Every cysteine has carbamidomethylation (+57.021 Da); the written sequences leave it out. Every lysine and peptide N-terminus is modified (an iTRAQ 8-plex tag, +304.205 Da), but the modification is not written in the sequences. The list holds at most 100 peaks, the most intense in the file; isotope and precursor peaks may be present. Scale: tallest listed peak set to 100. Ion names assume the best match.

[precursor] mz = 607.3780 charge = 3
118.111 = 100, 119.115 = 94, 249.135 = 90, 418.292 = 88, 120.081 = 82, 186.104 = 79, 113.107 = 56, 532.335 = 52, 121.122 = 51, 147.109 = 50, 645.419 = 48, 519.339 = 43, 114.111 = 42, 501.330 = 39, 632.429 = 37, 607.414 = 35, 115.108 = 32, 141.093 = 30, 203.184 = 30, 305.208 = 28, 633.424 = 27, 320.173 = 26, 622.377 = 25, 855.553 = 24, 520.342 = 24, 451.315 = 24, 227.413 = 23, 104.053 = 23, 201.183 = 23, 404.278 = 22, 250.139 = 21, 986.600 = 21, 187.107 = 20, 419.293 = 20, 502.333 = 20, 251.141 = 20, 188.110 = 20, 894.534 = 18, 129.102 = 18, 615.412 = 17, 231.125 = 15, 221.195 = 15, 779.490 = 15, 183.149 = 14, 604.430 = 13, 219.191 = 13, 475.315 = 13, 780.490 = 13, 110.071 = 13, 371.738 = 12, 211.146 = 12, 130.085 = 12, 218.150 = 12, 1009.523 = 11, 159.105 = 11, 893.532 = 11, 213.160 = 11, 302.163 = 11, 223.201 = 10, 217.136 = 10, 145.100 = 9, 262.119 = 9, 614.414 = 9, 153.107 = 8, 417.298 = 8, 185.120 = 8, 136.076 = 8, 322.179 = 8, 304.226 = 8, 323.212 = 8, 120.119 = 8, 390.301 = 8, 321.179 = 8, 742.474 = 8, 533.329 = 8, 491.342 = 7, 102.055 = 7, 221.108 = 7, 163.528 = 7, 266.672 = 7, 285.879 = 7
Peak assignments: y1 +K 451.315 | y3 +GN 622.377 | b1 +V 404.278 | b2 +Q 532.335 | b3 +I 645.419 | b4 +P 742.474 | b5 +I 855.553 | b6 +M 986.600 | immonium M 104.053 | intact tag 305.208 | reporter ion 113.107 | reporter ion 114.111 | reporter ion 115.108 | reporter ion 118.111 | reporter ion 119.115 | reporter ion 120.119 | reporter ion 121.122
Candidate peptides:
  VQIPIMLVGNK	99%
Modified residues: only the fixed ones | Elemental formula: C69[13C]14H146N20[15N]2O20S | Calculated monoisotopic mass: 1819.1215 Da | Error: -5.1 ppm | Explained intensity: 34% | Bond coverage: 8 of 10 | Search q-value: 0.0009 | Precursor neutral mass: 1819.112 Da

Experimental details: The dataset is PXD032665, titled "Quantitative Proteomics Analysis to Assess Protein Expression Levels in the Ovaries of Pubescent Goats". The biological source of the sample is Capra hircus. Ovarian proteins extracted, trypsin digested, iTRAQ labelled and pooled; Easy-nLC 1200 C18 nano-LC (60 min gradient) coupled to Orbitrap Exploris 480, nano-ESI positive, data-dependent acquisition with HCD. Recorded for this sample: strain: Anhui white goat; material: ovary; itraq mix: prepubertal and pubertal ovaries. The peptides result from digestion with trypsin.